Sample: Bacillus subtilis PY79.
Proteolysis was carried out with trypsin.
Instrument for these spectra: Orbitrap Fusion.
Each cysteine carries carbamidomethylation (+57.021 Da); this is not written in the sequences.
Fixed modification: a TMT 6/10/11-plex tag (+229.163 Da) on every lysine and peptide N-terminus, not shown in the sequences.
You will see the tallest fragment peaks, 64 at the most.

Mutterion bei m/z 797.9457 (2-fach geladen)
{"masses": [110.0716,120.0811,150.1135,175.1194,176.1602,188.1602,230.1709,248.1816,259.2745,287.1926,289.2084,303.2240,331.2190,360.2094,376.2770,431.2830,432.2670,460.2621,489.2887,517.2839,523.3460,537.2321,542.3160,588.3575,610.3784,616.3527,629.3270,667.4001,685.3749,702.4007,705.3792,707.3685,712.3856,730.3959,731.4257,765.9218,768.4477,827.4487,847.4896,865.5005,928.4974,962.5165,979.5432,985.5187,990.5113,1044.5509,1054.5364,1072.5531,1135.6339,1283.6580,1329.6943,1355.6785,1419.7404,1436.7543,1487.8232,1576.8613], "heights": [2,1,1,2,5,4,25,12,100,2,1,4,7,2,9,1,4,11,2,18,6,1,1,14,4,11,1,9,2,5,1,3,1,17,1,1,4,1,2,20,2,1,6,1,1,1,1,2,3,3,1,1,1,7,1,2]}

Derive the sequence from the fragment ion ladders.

The precursor ion at m/z 797.9457 carries charge 2+, so its neutral mass is 1593.877 Da.

The y series goes from the C-terminus, and its starting value is water plus a proton (19.018):
y1 376.2770: +357.2592 = K(+229.16)
y2 523.3460: +147.0690 = F
y3 610.3784: +87.0324 = S
y4 667.4001: +57.0217 = G
y5 768.4477: +101.0476 = T
y6 865.5005: +97.0528 = P
y7 979.5432: +114.0427 = N
y(n) 1135.6339: +156.0907 = a gap that fits R, or G + V (order open)
Final y -> MH+: 459.25 = a gap that fits E + T, after taking off the terminal +229.16 (order open)

Start at 1.007 (a proton) and follow the b series from the N-terminus:
b1 331.2190: +330.2117 = T with the terminal +229.16
b2 460.2621: +129.0431 = E
b3 517.2839: +57.0218 = G
b4 616.3527: +99.0688 = V
b5 730.3959: +114.0432 = N
b6 827.4487: +97.0528 = P
b7 928.4974: +101.0487 = T
b8 985.5187: +57.0213 = G
b9 1072.5531: +87.0344 = S
What remains between the final b ion and the whole peptide (MH+, less water)? 504.32 = a gap that fits F + K(+229.16) (order open)

The spectrum is assigned to TEGVNPTGSFK, calculated mass 1593.877 Da.

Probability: 0.99
Ions assigned: whole tag at 230.17, y6 at 865.50, b3 at 517.28, b5 at 730.40, a4 at 588.36, b2 at 460.26, b4 at 616.35, y4 at 667.40, y1 at 376.28, b1 at 331.22, y7 at 979.54, y2 at 523.35, a5 at 702.40, a1 at 303.22, a2 at 432.27, y3 at 610.38, y5 at 768.45, y9 at 1135.63, b9 at 1072.55, y6-H2O at 847.49, a3 at 489.29, b7 at 928.50, y7-NH3 at 962.52, b8 at 985.52, immonium F at 120.08, b9-H2O at 1054.54, a9 at 1044.55, b5-H2O at 712.39, b6 at 827.45